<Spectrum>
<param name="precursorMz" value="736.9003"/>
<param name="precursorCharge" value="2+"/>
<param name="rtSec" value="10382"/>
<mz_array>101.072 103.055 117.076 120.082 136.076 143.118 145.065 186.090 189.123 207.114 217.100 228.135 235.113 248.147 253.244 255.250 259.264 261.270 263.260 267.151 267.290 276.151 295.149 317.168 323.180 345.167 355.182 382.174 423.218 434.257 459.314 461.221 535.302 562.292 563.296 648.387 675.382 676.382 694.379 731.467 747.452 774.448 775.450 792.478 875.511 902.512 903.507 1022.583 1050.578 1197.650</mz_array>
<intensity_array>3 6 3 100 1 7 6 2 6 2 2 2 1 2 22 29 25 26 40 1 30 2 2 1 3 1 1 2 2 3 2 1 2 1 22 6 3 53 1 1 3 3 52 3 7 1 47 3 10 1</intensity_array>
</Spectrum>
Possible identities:
* (+304.21)-EEIVQFFSGL, confident, 99%
Elemental formula: C63[13C]7H106N12[15N]2O20
Calculated monoisotopic mass: 1471.7883 Da
Intensity explained: 59%
Bonds covered: 8 of 9
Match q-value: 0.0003
Neutral mass: 1471.786 Da
Termini: one end was not made by the enzyme
Labelled peaks: 189.123 [y2], 276.151 [y3], 423.218 [y4], 434.257 [b1], 563.296 [b2], 676.382 [b3], 775.450 [b4], 903.507 [b5], 1050.578 [b6], 1197.650 [b7], 535.302 [a2], 648.387 [a3], 747.452 [a4], 875.511 [a5], 1022.583 [a6], 228.135 [internal-VQ], 382.174 [internal-FFS], 101.072 [Imm-Q], 120.082 [Imm-F]

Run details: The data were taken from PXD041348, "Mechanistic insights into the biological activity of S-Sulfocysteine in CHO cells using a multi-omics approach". The specimen is from Cricetulus griseus. Cleavage enzyme: trypsin. These spectra were measured on timsTOF Pro.